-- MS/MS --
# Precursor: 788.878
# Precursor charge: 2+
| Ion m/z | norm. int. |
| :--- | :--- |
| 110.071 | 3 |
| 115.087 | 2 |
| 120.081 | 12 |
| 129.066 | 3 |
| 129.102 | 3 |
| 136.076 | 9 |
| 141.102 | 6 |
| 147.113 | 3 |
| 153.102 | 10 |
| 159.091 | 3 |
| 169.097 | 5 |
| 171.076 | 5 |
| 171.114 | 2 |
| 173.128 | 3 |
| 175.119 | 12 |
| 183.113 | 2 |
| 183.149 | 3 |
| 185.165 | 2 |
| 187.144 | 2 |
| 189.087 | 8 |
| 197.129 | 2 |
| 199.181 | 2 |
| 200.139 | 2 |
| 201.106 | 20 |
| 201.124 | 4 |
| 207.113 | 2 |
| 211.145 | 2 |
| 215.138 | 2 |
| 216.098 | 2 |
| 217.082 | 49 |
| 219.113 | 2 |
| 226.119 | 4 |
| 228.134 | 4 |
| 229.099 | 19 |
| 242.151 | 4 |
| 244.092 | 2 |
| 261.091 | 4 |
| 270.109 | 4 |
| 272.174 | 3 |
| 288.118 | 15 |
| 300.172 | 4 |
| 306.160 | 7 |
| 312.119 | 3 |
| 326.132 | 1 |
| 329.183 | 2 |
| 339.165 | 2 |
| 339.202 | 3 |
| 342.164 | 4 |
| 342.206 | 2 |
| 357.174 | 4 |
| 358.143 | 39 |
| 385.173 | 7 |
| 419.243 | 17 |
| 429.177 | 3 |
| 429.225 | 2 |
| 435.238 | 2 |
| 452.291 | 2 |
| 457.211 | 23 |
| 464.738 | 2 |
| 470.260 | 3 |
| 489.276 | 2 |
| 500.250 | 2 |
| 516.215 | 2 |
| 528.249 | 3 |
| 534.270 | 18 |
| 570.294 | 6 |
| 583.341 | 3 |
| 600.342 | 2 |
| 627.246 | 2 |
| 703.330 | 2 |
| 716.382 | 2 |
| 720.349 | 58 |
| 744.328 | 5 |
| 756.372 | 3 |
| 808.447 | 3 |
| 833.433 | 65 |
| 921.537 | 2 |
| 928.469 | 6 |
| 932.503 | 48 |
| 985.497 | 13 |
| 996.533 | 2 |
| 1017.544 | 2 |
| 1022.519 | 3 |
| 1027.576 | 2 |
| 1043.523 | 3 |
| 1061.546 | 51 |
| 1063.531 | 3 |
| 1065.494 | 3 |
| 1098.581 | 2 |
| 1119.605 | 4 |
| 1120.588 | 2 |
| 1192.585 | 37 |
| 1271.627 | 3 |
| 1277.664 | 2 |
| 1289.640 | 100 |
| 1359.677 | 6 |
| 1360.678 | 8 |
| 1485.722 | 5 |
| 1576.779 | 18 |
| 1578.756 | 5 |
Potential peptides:
1) TDAPMEVIWDIMR (99%)
Mods: none; Chemical formula: C69H109N17O21S2; Theoretical neutral mass: 1575.7425 Da; Intensity explained: 74%; Bond coverage: 11 of 12; Stretches of unproven order: T1-D2
Matched peaks:
175.12	y1
306.16	y2
419.24	y3
534.27	y4
720.35	y5
833.43	y6
932.50	y7
1061.55	y8
1192.59	y9
1289.64	y10
1360.68	y11
217.08	b2
288.12	b3
385.17	b4
516.22	b5
744.33	b7
703.33	y5-NH3
1271.63	y10-H2O
270.11	b3-H2O
627.25	b6-H2O
189.09	a2
357.17	a4
141.10	int AP-CO
169.10	int AP
201.11	int PM-CO
229.10	int PM
261.09	int ME
272.17	int IW-CO
300.17	int IW
342.21	int EVI
358.14	int PME
457.21	int PMEV
570.29	int PMEVI
756.37	int PMEVIW
159.09	imm(W)

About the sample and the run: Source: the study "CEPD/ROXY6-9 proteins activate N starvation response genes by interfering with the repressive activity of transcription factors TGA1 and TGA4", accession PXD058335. Sample species: Arabidopsis thaliana. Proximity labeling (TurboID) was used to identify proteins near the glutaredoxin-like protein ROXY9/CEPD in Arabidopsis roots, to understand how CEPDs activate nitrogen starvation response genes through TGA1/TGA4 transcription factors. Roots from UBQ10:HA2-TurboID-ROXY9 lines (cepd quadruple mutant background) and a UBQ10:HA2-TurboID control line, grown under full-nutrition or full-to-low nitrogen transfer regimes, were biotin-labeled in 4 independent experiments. Sample details: strain: Col-0; material: root; treatment: biotin 150 µM, 1 h; extract: streptavidin pull-down of biotinylated proteins. The protease here was trypsin. Instrument: Q Exactive HF. Note that fragments of known charge are reported as if singly charged.